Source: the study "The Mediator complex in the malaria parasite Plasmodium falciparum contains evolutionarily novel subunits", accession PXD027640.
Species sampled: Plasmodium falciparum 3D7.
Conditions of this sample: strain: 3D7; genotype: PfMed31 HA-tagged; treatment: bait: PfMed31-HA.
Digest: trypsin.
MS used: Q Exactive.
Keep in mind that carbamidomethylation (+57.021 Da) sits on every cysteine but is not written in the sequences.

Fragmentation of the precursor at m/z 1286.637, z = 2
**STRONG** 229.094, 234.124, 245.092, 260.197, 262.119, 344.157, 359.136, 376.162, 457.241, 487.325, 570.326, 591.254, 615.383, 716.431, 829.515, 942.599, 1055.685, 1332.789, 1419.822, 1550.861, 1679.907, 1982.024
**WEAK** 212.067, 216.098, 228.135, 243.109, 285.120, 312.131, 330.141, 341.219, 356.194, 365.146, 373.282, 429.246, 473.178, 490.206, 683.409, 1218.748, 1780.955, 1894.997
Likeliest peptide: NFNNTSNTEMSNYLIITQNILK [99%]
Calculated monoisotopic mass: 2571.2639 Da
Matched intensity: 93%
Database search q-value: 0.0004
Peak annotations:
y(2) +LK	260.197
y(3) +I	373.282
y(4) +N	487.325
y(5) +Q	615.383
y(6) +T	716.431
y(7) +I	829.515
y(8) +I	942.599
y(9) +L	1055.685
y(10) +Y	1218.748
y(11) +N	1332.789
y(12) +S	1419.822
y(13) +M	1550.861
y(14) +E	1679.907
y(15) +T	1780.955
y(16) +N	1894.997
y(17) +S	1982.024
b(2) +NF	262.119
b(3) +N	376.162
b(4) +N	490.206
b(5) +T	591.254
b(2)-NH3	245.092
b(3)-NH3	359.136
b(4)-NH3	473.178
a(2)	234.124
int(NT)	216.098
int(NI)	228.135
int(NN)	229.094
int(QN)	243.109
int(NNT-H2O)	312.131
int(NNT)	330.141
int(NIL)	341.219
int(TQN)	344.157
int(QNI)	356.194
int(SNY)	365.146
int(ITQN)	457.241